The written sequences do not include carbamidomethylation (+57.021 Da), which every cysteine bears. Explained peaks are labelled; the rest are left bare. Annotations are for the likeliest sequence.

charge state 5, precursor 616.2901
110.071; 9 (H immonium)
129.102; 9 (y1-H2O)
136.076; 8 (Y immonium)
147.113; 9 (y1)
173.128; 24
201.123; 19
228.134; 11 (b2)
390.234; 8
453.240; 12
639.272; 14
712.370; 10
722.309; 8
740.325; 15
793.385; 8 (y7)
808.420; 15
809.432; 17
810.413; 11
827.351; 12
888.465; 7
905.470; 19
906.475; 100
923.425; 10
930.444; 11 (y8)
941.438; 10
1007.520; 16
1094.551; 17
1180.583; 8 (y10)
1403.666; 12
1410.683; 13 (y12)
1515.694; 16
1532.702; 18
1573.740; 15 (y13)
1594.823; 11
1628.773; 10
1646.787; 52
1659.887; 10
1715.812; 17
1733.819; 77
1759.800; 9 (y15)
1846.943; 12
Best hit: VQIDTFKENENGEYTEHLHSASCQIK
Confidence in the match: probable, 90%
Runners-up: none
Chemical formula: C131H201N37O47S; Monoisotopic mass: 3076.4196 Da; Mass error: -1.8 ppm; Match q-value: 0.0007; Order not shown by the fragments: V1-Q2, I3-N11, G12-E13, T15-E16, H17-L18, S20-I25

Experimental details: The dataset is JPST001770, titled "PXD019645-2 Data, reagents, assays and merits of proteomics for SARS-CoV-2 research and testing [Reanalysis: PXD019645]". The digestion used trypsin. Spectrometer: Orbitrap Fusion Lumos.